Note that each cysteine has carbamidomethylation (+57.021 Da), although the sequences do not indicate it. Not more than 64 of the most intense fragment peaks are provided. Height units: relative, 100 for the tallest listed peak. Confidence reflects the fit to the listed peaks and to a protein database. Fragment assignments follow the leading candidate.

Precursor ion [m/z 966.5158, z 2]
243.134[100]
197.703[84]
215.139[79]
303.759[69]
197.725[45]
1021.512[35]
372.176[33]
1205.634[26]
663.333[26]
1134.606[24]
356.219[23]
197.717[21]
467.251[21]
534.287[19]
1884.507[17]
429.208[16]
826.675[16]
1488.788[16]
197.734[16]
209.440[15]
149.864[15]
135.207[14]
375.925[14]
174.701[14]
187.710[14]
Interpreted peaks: b(2) at 243.134 | a(2) at 215.139 | y(11) at 1021.512 | int ELE at 372.176 | y(13) at 1205.634 | y(7) at 663.333 | y(12) at 1134.606 | b(3) at 356.219 | b(4)-H2O at 467.251 | y(6) at 534.287
Assignment: ELLELEALSTAVESTGAAK
Match probability: 90%
Not ruled out: nothing close
PTMs: none
Formula: C83H142N20O32
Calculated monoisotopic mass: 1931.0099 Da
Mass error: +3.7 ppm
Intensity explained: 50%
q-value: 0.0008
Protein match: Major vault protein (MVP, F6Q698)
Organism: Equus caballus
Observed mass: 1931.017 Da

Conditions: The analysed material came from Equus caballus. Protein cleavage by trypsin. MS instrument: Q Exactive HF.